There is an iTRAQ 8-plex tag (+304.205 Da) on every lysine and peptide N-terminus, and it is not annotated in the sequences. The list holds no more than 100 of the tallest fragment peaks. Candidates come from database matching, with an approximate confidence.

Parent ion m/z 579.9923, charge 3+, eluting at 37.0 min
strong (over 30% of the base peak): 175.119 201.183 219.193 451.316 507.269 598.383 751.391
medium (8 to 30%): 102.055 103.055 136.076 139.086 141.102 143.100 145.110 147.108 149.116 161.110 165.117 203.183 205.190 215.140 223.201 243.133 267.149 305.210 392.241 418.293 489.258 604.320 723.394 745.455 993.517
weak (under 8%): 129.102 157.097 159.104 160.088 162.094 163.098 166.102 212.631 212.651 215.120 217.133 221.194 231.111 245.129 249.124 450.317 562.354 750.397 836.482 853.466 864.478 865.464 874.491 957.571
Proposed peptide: SDPFLEFFK
Assignment confidence: 99%
Lower-ranked matches: none
Formula: C70[13C]14H124N16[15N]2O21; Precursor error: -2.8 ppm; Share of listed intensity explained: 51%
Assignments: 451.316 [y1+] | 598.383 [y2+] | 745.455 [y3+] | 874.491 [y4+] | 392.241 [b1+] | 507.269 [b2+] | 604.320 [b3+] | 751.391 [b4+] | 864.478 [b5+] | 993.517 [b6+] | 489.258 [b2-H2O+] | 723.394 [a4+] | 836.482 [a5+] | 215.140 [int(LE-CO)] | 217.133 [int(PF-CO)] | 243.133 [int(LE)] | 245.129 [int(PF)] | 102.055 [E immonium] | 305.210 [cleaved tag]

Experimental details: In terms of species, the sample is from Acanthochromis polyacanthus. Recorded for this sample: material: whole brain; time: juvenile, 5 weeks old; extract: protein, tryptic peptides, SCX fractionated; mixed channels: control and elevated CO2 (short-term, long-term, inter-generational) for sensitive and tolerant parental phenotypes. Proteins were subjected to digestion with trypsin. Data were collected on Q Exactive HF.